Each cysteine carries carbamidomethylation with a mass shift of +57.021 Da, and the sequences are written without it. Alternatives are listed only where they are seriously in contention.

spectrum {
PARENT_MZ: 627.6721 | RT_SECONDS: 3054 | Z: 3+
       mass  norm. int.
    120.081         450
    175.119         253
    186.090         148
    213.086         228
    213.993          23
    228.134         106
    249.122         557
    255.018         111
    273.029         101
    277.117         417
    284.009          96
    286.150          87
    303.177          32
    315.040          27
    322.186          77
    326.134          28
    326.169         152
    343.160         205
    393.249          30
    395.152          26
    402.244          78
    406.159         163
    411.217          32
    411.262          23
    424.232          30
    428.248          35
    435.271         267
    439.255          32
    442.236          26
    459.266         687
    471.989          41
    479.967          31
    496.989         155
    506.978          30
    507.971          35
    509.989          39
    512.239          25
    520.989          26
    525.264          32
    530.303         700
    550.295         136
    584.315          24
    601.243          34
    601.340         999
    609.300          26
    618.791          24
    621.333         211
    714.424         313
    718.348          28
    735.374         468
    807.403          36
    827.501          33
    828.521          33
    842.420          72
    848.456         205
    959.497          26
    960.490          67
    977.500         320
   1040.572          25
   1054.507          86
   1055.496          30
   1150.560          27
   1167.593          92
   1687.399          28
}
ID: LNDISLGEPDLLAAGVQR
Probability correct: 99%
Calculated mass: 1880.0003 Da
Error: -3.1 ppm
Explained intensity: 48%
Bond coverage: 11 of 17
Protein's organism: Homo sapiens
Neutral mass: 1879.994 Da
Fragment matches: 175.119 -> y(1)+, 303.177 -> y(2)+, 402.244 -> y(3)+, 459.266 -> y(4)+, 530.303 -> y(5)+, 601.340 -> y(6)+, 714.424 -> y(7)+, 827.501 -> y(8)+, 228.134 -> b(2)+, 343.160 -> b(3)+, 842.420 -> b(8)+, 1054.507 -> b(10)+, 1167.593 -> b(11)+, 286.150 -> y(2)-NH3+, 442.236 -> y(4)-NH3+, 584.315 -> y(6)-NH3+, 326.134 -> b(3)-NH3+, 525.264 -> b(5)-H2O+, 1150.560 -> b(11)-NH3+, 213.086 -> internal-PD, 326.169 -> internal-PDL, 439.255 -> internal-PDLL

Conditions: Origin (species): Homo sapiens. Protein digestion was performed with trypsin. Ions fragmented via HCD.